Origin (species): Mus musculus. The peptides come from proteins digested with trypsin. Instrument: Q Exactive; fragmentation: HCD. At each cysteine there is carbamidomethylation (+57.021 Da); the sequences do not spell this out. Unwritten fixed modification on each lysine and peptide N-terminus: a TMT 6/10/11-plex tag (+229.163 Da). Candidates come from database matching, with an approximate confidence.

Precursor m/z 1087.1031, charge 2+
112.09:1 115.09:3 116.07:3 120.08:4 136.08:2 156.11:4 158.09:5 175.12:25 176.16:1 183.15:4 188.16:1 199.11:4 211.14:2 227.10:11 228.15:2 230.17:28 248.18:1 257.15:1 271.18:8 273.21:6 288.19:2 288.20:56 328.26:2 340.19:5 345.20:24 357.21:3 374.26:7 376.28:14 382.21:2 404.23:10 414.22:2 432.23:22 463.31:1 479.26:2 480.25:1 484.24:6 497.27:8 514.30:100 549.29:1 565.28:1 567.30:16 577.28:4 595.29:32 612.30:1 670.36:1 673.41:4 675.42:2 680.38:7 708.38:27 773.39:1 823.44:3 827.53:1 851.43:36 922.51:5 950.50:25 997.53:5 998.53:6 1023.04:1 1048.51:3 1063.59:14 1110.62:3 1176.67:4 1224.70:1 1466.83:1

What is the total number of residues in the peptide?
It has 17 residues.

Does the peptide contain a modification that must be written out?
Yes. To be listed: methylation on E5.

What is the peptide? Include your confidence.
DSYIE(+14.02)VLLPLGTDPELR
ID confidence: fairly high, 90%
Lower-ranked matches: none in contention

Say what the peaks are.
514.30 y4 | 288.20 y2 | 851.43 b5 | 595.29 b3 | 230.17 whole tag | 708.38 b4 | 950.50 b6 | 175.12 y1 | 345.20 b1 | 432.23 b2 | 567.30 a3 | 1063.59 b7 | 227.10 int(PE) | 404.23 a2 | 271.18 y2-NH3 | 497.27 y4-NH3 | 680.38 a4 | 484.24 int(PLGTD) | 998.53 y9 isotope | 997.53 y9 | 158.09 y1-NH3 | 340.19 int(PEL) | 922.51 a6 | 577.28 b3-H2O | 183.15 int(LP-CO) | 199.11 int(PE-CO) | 1176.67 b8 | 1110.62 y10 | 823.44 a5 | 136.08 immonium Y | 211.14 int(LP) | 414.22 b2-H2O | 257.15 int(IE(+14.02)) | 112.09 immonium R-NH3 | 612.30 y5-NH3

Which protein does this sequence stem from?
Acyl-coenzyme A thioesterase 9, mitochondrial (Acot9, Q9R0X4), residues 84 to 100 (other genes whose proteins hold it: 1).

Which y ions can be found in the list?
y1, y2, y4, y9 and y10.